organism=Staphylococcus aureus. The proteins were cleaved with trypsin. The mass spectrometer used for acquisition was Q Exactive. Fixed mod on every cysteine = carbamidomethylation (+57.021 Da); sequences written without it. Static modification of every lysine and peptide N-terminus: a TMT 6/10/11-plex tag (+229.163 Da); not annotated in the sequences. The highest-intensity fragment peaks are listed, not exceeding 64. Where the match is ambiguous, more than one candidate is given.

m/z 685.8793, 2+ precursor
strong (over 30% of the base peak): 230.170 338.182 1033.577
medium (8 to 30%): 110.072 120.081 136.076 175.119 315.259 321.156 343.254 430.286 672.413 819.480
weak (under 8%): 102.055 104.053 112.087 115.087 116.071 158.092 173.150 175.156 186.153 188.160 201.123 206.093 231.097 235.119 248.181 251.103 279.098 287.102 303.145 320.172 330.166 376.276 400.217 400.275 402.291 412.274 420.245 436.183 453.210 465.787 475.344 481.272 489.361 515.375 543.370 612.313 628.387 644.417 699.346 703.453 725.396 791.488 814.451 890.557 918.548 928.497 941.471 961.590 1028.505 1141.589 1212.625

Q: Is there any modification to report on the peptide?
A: No, there is none to report.

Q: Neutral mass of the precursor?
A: The m/z less the proton mass (1.00728), all multiplied by 2, is 1369.744 Da.

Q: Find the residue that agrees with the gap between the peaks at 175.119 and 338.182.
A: The observed gap, 163.063, agrees with the residue mass of tyrosine (Y), 163.063.

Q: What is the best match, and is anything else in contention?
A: LSLEFVDYR
Assignment confidence: 0.99

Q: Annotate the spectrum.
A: 175.119 -> y1; 338.182 -> y2; 453.210 -> y3; 699.346 -> y5; 941.471 -> y7; 1028.505 -> y8; 343.254 -> b1; 430.286 -> b2; 543.370 -> b3; 672.413 -> b4; 819.480 -> b5; 918.548 -> b6; 1033.577 -> b7; 158.092 -> y1-NH3; 320.172 -> y2-H2O; 321.156 -> y2-NH3; 436.183 -> y3-NH3; 412.274 -> b2-H2O; 315.259 -> a1; 402.291 -> a2; 515.375 -> a3; 644.417 -> a4; 791.488 -> a5; 890.557 -> a6; 201.123 -> SL internal; 251.103 -> DY-CO internal; 279.098 -> DY internal; 330.166 -> SLE internal; 102.055 -> immonium E; 112.087 -> immonium R-NH3; 120.081 -> immonium F; 136.076 -> immonium Y; 230.170 -> tag ion

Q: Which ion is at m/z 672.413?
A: m/z 672.413 is due to b4, that is, the first 4 residues (LSLE), charge 1+.

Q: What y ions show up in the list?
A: y1, y2, y3, y5, y7 and y8.

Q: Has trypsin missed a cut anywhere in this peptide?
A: The peptide contains none.